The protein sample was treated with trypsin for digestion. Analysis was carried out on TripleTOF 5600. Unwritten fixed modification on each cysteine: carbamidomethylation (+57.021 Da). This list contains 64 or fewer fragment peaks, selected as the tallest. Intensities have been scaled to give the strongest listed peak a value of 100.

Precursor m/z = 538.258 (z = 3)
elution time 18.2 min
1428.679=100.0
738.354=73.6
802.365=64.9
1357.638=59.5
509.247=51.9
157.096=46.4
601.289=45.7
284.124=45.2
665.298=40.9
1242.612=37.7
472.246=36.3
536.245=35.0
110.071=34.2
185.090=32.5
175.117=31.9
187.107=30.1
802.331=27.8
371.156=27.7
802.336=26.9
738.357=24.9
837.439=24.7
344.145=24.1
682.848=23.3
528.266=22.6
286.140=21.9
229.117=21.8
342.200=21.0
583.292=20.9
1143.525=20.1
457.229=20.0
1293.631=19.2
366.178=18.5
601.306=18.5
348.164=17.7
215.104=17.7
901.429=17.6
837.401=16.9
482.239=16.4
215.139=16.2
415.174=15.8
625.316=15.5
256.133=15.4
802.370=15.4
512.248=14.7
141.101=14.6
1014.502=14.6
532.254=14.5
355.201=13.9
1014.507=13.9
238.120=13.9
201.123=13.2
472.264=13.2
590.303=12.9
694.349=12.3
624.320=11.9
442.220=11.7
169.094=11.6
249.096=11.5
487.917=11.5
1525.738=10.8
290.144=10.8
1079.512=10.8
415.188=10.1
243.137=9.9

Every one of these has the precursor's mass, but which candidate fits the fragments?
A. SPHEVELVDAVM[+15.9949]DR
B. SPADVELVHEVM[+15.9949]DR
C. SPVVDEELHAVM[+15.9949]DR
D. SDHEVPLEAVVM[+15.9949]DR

Candidate B, SPADVELVHEVM[+15.9949]DR. Matched fragment ions of the b and y series: 7 for A, 15 for B, 7 for C and 5 for D.

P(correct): 99%
Interpreted peaks:
| m/z | ion |
|---|---|
| 110.071 | imm H |
| 157.096 | a(2) |
| 175.117 | y(1) |
| 185.090 | b(2) |
| 187.107 | int(DV-CO) |
| 201.123 | int(VE-CO) |
| 215.104 | int(DV) |
| 229.117 | int(VE) |
| 238.120 | b(3)-H2O |
| 256.133 | b(3) |
| 284.124 | int(PAD) |
| 286.140 | int(ADV) |
| 290.144 | y(2) |
| 342.200 | int(VEL) |
| 344.145 | int(DVE) |
| 348.164 | int(VHE-H2O) |
| 366.178 | int(VHE) |
| 371.156 | b(4) |
| 457.229 | int(DVEL) |
| 509.247 | y(13)³⁺ |
| 532.254 | precursor-H2O³⁺ |
| 536.245 | y(4) |
| 601.289 | y(5)-CH4SO |
| 625.316 | int(PADVEL) |
| 665.298 | y(5) |
| 694.349 | b(7)-H2O |
| 738.354 | y(6)-CH4SO |
| 802.365 | y(6) |
| 901.429 | y(7) |
| 1014.502 | y(8) |
| 1143.525 | y(9) |
| 1242.612 | y(10) |
| 1357.638 | y(11) |
| 1428.679 | y(12) |
| 1525.738 | y(13) |